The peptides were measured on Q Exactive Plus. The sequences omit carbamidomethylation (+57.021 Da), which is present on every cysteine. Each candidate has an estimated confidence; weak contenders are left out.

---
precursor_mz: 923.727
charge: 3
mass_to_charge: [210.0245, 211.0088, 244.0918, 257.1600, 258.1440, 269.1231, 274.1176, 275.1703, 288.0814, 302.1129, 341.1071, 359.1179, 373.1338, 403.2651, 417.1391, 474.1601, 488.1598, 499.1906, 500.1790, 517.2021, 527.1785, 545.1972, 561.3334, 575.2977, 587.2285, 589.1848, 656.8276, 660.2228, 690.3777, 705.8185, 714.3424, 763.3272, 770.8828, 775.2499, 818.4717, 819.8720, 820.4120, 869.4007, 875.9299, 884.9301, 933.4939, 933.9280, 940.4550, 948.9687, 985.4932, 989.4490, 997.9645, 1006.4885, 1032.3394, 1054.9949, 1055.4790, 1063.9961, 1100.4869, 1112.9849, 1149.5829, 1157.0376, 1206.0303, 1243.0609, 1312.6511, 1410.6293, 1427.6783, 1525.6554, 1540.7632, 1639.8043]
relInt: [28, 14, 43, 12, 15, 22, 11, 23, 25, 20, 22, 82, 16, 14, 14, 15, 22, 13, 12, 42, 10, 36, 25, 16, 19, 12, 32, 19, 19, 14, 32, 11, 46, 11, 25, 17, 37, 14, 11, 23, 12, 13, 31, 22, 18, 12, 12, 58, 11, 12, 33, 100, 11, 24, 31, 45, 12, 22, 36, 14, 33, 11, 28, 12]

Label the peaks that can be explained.
244.0918 is b3; 257.1600 is y2-H2O; 258.1440 is y2-NH3; 274.1176 is int DW-CO; 275.1703 is y2; 288.0814 is int DGD; 302.1129 is int DW; 341.1071 is b4-H2O; 359.1179 is b4; 373.1338 is int DQE; 403.2651 is y3; 417.1391 is int DWD; 474.1601 is int DGDW; 488.1598 is int DDQE; 517.2021 is a5; 527.1785 is b5-H2O; 545.1972 is b5; 561.3334 is y5; 575.2977 is y10-H3PO4(2+); 656.8276 is y11-H3PO4(2+); 660.2228 is b6; 690.3777 is y6; 705.8185 is y11(2+); 714.3424 is y12-H3PO4(2+); 763.3272 is y12(2+); 770.8828 is y13-H3PO4(2+); 775.2499 is b7; 818.4717 is y7; 819.8720 is y13(2+); 820.4120 is y14-H3PO4(2+); 869.4007 is y14(2+); 884.9301 is y15-H3PO4(2+); 933.4939 is y8; 933.9280 is y15(2+); 948.9687 is y16-H3PO4(2+); 989.4490 is y16-NH3(2+); 997.9645 is y16(2+); 1006.4885 is y17-H3PO4(2+); 1032.3394 is b9; 1055.4790 is y17(2+); 1063.9961 is y18-H3PO4(2+); 1100.4869 is y9; 1112.9849 is y18(2+); 1149.5829 is y10-H3PO4; 1157.0376 is y19-H3PO4(2+); 1206.0303 is y19(2+); 1243.0609 is y21-H3PO4(2+); 1312.6511 is y11-H3PO4; 1410.6293 is y11; 1427.6783 is y12-H3PO4; 1525.6554 is y12; 1540.7632 is y13-H3PO4; 1639.8043 is y14-H3PO4

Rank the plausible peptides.
ADGDWDDQEVLDYFS(+79.97)DKESAKQK 0.99

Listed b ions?
b3, b4, b5, b6, b7 and b9.

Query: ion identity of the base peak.
m/z 1063.9961 is assigned as y18-H3PO4(2+), that is, the last 18 residues (DDQEVLDYFSDKESAKQK), charge 2+ after loss of phosphoric acid.

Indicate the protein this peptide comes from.
Bcl-2-associated transcription factor 1 (Bclaf1, Q8K019), residues 369 to 391.

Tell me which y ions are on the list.
y2, y3, y5, y6, y7, y8, y9, y11, y12, y13, y14, y15, y16, y17, y18 and y19.